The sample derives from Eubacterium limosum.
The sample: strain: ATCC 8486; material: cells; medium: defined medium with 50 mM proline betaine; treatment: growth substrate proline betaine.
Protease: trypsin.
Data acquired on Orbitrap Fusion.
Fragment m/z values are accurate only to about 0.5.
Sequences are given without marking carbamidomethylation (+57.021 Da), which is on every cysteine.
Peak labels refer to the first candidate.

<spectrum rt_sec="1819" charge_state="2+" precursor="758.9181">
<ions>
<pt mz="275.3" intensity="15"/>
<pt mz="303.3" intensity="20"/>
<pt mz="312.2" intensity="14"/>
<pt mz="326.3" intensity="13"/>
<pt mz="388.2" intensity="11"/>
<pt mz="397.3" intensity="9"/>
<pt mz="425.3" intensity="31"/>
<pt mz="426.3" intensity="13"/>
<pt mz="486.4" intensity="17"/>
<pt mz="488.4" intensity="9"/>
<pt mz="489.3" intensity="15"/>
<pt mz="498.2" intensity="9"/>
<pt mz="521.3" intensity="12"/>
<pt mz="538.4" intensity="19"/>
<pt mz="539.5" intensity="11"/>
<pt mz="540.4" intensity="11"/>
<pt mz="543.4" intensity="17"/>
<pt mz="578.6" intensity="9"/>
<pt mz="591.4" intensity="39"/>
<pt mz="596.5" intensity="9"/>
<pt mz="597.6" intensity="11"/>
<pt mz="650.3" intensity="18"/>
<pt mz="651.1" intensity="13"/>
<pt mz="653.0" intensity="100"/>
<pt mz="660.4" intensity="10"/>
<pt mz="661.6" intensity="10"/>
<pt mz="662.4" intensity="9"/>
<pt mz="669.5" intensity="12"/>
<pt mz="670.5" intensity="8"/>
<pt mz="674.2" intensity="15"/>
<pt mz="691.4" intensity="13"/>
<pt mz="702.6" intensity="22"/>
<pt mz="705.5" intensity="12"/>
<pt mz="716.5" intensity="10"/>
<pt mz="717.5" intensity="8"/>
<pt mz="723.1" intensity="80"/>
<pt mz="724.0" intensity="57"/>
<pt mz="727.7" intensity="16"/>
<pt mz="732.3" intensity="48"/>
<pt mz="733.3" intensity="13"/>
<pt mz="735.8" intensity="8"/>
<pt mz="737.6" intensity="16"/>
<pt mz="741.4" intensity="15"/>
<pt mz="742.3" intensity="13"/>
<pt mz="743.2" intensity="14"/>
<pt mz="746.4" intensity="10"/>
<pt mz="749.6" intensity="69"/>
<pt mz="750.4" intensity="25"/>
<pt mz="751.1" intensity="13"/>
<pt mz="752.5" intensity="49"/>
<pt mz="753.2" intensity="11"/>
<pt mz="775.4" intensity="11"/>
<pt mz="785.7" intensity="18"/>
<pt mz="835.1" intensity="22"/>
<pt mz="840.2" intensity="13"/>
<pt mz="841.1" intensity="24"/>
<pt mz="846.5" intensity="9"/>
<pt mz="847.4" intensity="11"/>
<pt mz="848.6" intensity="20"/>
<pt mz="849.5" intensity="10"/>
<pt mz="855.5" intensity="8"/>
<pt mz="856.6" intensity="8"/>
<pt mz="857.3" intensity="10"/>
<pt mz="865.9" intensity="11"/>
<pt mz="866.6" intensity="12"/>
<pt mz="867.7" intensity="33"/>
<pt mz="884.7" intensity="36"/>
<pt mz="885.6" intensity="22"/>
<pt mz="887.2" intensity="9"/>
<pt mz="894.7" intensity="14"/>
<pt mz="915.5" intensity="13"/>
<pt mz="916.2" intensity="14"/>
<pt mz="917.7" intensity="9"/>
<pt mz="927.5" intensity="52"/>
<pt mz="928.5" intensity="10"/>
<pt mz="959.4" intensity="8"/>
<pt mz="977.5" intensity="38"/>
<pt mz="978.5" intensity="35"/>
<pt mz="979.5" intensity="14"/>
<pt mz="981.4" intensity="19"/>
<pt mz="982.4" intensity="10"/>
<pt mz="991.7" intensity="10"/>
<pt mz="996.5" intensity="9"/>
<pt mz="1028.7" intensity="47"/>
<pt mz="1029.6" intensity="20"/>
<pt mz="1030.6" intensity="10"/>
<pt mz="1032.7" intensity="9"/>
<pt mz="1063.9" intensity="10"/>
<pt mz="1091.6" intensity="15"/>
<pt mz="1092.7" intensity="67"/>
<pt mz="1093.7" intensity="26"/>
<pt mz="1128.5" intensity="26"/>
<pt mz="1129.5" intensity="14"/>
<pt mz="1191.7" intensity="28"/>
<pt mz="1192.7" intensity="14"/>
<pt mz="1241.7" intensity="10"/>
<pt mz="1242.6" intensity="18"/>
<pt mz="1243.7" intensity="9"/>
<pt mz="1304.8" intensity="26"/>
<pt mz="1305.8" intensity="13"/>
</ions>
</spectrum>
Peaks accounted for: y2 +KK 275.3, y4 +MD 521.3, y5 +E 650.3, y6 +V 749.6, y7 +V 848.6, y8 +E 977.5, y9 +D 1092.7, y10 +V 1191.7, y11 +L 1304.8, y11^2 653.0, y12^2 +V 702.6, b3 +LVL 326.3, b4 +V 425.3, b6 +DE 669.5, b8 +VV 867.7, b9 +E 996.5, b11 +MD 1242.6, y9 iso1 1093.7, y10 iso1 1192.7, b11 iso1 1243.7, y11 iso1 1305.8
Candidates:
  LVLVDEVVEMDKK (confident, 99%)
PTMs: none; Calculated mass: 1515.8218 Da; Mass error: -0.1 ppm; Explained intensity: 31%; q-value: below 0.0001; Protein match: Serine--tRNA ligase (serS, A0AAC9QUM4); Residues: 27-39; Precursor neutral mass: 1515.822 Da; Order not fixed by the main ion series: M10-D11